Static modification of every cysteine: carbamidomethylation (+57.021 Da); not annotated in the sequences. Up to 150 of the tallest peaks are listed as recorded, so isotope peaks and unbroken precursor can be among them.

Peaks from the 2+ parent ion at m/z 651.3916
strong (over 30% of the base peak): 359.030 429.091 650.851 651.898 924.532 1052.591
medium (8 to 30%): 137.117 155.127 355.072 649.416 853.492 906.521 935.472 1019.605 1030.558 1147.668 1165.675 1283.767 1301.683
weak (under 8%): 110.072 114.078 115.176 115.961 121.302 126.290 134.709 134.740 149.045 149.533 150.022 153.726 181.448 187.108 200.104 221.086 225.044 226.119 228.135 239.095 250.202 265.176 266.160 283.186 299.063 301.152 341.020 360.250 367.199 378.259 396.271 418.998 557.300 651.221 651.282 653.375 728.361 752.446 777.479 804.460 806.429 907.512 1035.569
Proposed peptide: K[Label:13C(6)15N(2)]LQATVQELQK[Label:13C(6)15N(2)], probability 0.99
Modifications: a heavy SILAC label on K1 and a heavy SILAC label on K11 | Molecular formula: C44[13C]12H100N12[15N]4O18 | Monoisotopic mass: 1300.7685 Da | Explained intensity: 37% | Bond coverage: 10 of 10 | Protein: Coronin-1A (CORO1A, P31146) | Species: Homo sapiens
Matched peaks:
y(1)-18 137.117
y(1) 155.127
QA internal 200.104
VQ internal 228.135
b(2) 250.202
y(2)-18 265.176
y(2)-17 266.160
y(2) 283.186
QAT internal 301.152
b(3)-18 360.250
b(3) 378.259
y(3) 396.271
b(6) 649.416
y(5) 653.375
y(6) 752.446
b(7) 777.479
y(7) 853.492
b(8) 906.521
y(8)-17 907.512
y(8) 924.532
b(9) 1019.605
y(9)-17 1035.569
y(9) 1052.591
b(10) 1147.668
y(10) 1165.675

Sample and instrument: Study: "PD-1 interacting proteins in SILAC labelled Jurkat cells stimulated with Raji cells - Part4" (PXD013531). The analysed material came from Homo sapiens. Conditions of this sample: strain: Jurkat T cells with heavy-labelled Raji B cells; material: PD-1-OST affinity-purified complexes from cell lysate; extract: Strep-Tactin affinity purification. Digest: trypsin. MS used: Orbitrap Fusion Lumos. Charge deconvolution was applied to those fragments whose charge was readable.